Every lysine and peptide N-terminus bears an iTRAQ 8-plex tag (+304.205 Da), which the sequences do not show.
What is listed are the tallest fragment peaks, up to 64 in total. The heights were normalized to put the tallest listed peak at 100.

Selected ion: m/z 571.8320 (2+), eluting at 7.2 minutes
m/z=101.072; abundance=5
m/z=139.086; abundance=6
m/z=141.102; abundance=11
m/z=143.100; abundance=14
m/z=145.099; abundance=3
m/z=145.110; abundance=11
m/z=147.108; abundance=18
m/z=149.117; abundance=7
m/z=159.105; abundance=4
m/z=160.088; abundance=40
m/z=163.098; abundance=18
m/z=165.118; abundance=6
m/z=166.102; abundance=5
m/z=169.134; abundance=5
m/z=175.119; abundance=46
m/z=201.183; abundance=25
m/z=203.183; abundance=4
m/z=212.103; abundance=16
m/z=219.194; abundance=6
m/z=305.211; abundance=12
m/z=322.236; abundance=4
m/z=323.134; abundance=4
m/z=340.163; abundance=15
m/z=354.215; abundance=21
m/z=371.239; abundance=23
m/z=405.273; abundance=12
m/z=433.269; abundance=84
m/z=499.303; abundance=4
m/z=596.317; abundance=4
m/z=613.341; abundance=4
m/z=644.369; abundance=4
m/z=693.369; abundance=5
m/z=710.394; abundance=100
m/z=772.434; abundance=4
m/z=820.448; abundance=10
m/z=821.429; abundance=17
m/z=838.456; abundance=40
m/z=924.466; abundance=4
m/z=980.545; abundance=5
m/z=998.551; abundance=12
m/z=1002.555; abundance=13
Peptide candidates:
1. QPNQPVR 0.99
PTMs: only the fixed ones; Molecular formula: C42[13C]7H83N16[15N]O14; Theoretical neutral mass: 1141.6511 Da; Precursor mass error: -1.4 ppm; Explained intensity: 55%; Backbone bonds with an ion: 5 of 6; Order not shown by the fragments: P5-V6
Fragment annotation:
m/z=101.072; abundance=5; annotation=imm. Q
m/z=139.086; abundance=6; annotation=?
m/z=141.102; abundance=11; annotation=?
m/z=143.100; abundance=14; annotation=?
m/z=145.099; abundance=3; annotation=?
m/z=145.110; abundance=11; annotation=?
m/z=147.108; abundance=18; annotation=?
m/z=149.117; abundance=7; annotation=?
m/z=159.105; abundance=4; annotation=?
m/z=160.088; abundance=40; annotation=?
m/z=163.098; abundance=18; annotation=?
m/z=165.118; abundance=6; annotation=?
m/z=166.102; abundance=5; annotation=?
m/z=169.134; abundance=5; annotation=?
m/z=175.119; abundance=46; annotation=y1
m/z=201.183; abundance=25; annotation=?
m/z=203.183; abundance=4; annotation=?
m/z=212.103; abundance=16; annotation=int(PN)
m/z=219.194; abundance=6; annotation=?
m/z=305.211; abundance=12; annotation=cleaved tag
m/z=322.236; abundance=4; annotation=?
m/z=323.134; abundance=4; annotation=?
m/z=340.163; abundance=15; annotation=int(PNQ)
m/z=354.215; abundance=21; annotation=y3-NH3
m/z=371.239; abundance=23; annotation=y3
m/z=405.273; abundance=12; annotation=a1
m/z=433.269; abundance=84; annotation=b1
m/z=499.303; abundance=4; annotation=y4
m/z=596.317; abundance=4; annotation=y5-NH3
m/z=613.341; abundance=4; annotation=y5
m/z=644.369; abundance=4; annotation=b3
m/z=693.369; abundance=5; annotation=y6-NH3
m/z=710.394; abundance=100; annotation=y6
m/z=772.434; abundance=4; annotation=b4
m/z=820.448; abundance=10; annotation=?
m/z=821.429; abundance=17; annotation=?
m/z=838.456; abundance=40; annotation=?
m/z=924.466; abundance=4; annotation=?
m/z=980.545; abundance=5; annotation=?
m/z=998.551; abundance=12; annotation=?
m/z=1002.555; abundance=13; annotation=?

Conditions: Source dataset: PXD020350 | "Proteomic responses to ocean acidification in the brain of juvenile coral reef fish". Source species: Acanthochromis polyacanthus. Proteolysis: trypsin. Run on Q Exactive HF.